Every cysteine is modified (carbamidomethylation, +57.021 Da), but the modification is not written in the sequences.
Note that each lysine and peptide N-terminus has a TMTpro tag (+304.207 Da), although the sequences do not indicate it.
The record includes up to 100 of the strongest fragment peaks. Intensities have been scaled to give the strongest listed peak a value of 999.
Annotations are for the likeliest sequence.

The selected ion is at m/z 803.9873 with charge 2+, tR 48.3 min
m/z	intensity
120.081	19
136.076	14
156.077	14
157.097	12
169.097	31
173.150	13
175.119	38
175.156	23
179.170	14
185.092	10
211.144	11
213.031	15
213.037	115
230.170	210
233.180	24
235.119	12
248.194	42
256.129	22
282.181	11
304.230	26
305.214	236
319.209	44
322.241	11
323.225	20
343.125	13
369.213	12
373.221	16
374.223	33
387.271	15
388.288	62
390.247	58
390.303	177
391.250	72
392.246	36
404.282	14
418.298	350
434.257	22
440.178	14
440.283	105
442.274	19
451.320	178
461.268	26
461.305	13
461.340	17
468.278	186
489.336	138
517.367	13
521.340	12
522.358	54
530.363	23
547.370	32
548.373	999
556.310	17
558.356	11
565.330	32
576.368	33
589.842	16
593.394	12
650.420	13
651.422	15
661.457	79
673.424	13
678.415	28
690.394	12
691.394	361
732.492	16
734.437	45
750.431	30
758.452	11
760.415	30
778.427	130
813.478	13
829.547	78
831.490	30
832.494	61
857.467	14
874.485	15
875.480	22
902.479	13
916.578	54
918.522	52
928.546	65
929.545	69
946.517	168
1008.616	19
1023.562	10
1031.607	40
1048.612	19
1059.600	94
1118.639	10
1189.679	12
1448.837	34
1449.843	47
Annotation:
mz,ion
451.320,y1 +K
548.373,y2 +P
661.457,y3 +L
732.492,y4 +A
829.547,y5 +P
916.578,y6 +S
1031.607,y7 +D
1118.639,y8 +S
1189.679,y9 +A
418.298,b1 +L
489.336,b2 +A
576.368,b3 +S
691.394,b4 +D
778.427,b5 +S
875.480,b6 +P
946.517,b7 +A
1059.600,b8 +L
530.363,y2-H2O
558.356,b3-H2O
760.415,b5-H2O
857.467,b6-H2O
390.303,a1
461.340,a2
750.431,a5
918.522,a7
157.097,SP-CO internal
169.097,PA internal
185.092,SP internal
211.144,LP internal
256.129,SPA internal
282.181,PAL internal
369.213,SPAL internal
305.214,tag ion
Peptide candidates:
1. LASDSPALPK | 99%
Bond coverage: 9 of 9; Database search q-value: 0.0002; Neutral mass: 1605.960 Da
Further peaks fit a co-eluting peptide: YPIPPPDAK, 2+, precursor 803.48. Ions: y2 522.358, b2 565.330, b3 678.415, y4 734.437, y5 831.490, y6 928.546

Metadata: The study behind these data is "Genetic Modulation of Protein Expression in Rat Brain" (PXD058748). The sample under study is from Rattus norvegicus. The peptides come from proteins digested with trypsin. Precursors were fragmented using HCD; instrument: Orbitrap Fusion.